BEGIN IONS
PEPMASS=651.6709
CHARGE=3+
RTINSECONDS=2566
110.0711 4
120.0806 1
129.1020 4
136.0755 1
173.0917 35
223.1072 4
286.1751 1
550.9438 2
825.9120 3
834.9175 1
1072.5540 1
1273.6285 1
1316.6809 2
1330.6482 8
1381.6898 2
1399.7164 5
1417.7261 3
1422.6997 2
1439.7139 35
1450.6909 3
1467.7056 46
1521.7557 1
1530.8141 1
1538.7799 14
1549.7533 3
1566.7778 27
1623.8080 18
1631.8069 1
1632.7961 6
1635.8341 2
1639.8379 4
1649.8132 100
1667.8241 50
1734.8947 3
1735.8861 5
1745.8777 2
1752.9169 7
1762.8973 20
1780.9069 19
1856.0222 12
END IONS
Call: SYNKYRFLSNGHVTIPG, probability 0.90
Mods: none | Monoisotopic mass: 1951.9904 Da | Intensity explained: 84% | Cleavages seen: 7 of 16 | Organism: Bos taurus | Order taken from the database: S1-L8, S9-N10, P16-G17
Peak assignments:
y2+ +PG	173.0917
y3+ +I	286.1751
b8+	1072.5540
b10+ +SN	1273.6285
b11+ +G	1330.6482
b12+ +H	1467.7056
b13+ +V	1566.7778
b14+ +T	1667.8241
b15+ +I	1780.9069
b12-NH3+	1450.6909
b13-NH3+	1549.7533
b14-H2O+	1649.8132
b15-H2O+	1762.8973
a2+	223.1072
a12+	1439.7139
a13+	1538.7799
a14+	1639.8379
a15+	1752.9169
immonium H	110.0711
immonium F	120.0806
immonium Y	136.0755

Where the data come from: The biological material was derived from Bos taurus. Immunopeptidomics of Theileria parva-infected bovine lymphocyte cell lines with defined BoLA genotypes, to identify parasite peptides presented by BoLA-I and BoLA-DR as candidate T-cell antigens. These runs hold BoLA-DR (ILA-21) eluted peptides from individual cell lines, split into pooled odd and even HPLC fractions. Prep note: protease digestion skipped.